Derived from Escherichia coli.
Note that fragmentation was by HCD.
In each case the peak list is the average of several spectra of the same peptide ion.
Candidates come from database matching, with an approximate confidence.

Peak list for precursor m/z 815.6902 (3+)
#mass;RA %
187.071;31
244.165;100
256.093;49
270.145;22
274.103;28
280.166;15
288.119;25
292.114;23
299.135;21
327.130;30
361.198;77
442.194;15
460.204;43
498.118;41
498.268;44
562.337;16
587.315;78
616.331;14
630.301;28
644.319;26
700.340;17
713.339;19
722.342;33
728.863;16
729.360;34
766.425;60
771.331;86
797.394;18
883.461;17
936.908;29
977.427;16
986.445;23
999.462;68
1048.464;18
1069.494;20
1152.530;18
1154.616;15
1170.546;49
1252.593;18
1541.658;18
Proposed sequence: ADSAEVSMIPST[+79.9663]KADMDAETAPK
Certainty: 70%
Alternative assignments: ADSAEVSMIPS[+79.9663]TKADMDAETAPK (prob. 20%)
The peaks do not settle the modification site.
From protein: Probable transcriptional regulatory protein YebC (yebC, P0A8A0)
What each peak is (first sequence): 187.071 -> b2+, 244.165 -> y2+, 256.093 -> b3-H2O+, 270.145 -> int(TAP), 274.103 -> b3+, 288.119 -> int(SAE), 327.130 -> b4-H2O+, 616.331 -> y6+, 630.301 -> y12-H3PO4++, 722.342 -> y14-H3PO4++, 771.331 -> y14++, 936.908 -> y17++, 977.427 -> y9+, 986.445 -> y18++, 1048.464 -> y10+, 1541.658 -> y14+